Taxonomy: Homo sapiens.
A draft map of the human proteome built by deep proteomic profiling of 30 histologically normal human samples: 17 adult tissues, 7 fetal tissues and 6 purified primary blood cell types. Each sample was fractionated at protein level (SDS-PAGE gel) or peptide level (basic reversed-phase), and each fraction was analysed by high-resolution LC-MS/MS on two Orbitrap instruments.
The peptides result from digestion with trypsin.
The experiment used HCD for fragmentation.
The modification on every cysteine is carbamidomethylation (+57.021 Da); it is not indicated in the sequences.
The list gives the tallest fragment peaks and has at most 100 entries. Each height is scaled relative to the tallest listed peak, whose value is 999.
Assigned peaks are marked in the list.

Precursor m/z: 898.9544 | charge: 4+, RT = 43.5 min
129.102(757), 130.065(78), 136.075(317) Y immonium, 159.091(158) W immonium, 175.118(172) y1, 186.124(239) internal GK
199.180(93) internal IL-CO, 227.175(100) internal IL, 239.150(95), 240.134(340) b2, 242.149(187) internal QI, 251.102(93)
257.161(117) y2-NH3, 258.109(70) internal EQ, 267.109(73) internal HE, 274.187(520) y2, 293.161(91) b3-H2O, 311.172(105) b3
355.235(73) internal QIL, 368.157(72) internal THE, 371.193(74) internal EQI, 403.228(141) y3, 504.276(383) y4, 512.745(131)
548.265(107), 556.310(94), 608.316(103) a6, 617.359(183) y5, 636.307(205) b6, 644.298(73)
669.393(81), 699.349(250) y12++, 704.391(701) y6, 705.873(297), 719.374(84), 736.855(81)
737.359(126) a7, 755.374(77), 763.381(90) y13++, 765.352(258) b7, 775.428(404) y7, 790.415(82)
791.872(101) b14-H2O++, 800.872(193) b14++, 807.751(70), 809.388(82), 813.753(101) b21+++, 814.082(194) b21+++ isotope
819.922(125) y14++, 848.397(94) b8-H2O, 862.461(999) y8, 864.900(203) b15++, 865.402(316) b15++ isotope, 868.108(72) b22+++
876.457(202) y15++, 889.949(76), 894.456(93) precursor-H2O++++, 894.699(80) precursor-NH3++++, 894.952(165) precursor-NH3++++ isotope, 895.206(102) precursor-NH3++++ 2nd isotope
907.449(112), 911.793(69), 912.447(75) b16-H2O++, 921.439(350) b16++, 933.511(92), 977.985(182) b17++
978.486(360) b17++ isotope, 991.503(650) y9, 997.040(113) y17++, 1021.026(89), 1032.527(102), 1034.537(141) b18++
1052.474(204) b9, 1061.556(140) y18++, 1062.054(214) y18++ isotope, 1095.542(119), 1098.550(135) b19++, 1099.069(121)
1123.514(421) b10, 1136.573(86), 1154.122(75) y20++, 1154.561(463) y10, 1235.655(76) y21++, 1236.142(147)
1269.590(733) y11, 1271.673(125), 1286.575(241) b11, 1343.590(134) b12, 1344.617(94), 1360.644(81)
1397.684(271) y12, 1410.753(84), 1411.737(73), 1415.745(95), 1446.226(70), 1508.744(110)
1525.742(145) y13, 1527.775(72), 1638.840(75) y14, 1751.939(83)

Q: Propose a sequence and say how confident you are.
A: (-17.03)-QKASTHETWAYGKEQILLQKDYESASLTEVR
Reliability: 99%

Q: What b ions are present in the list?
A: b2, b3, b6, b7, b9, b10, b11, b12, b14, b15, b16, b17, b18, b19, b21 and b22.

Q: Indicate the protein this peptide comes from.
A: Alpha-actinin-2 (ACTN2, P35609), residues 408 to 438.

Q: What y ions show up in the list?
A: y1, y2, y3, y4, y5, y6, y7, y8, y9, y10, y11, y12, y13, y14, y15, y17, y18, y20 and y21.

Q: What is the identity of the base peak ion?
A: Ion y8 is the peak at m/z 862.461: the last 8 residues (SASLTEVR), charge 1+.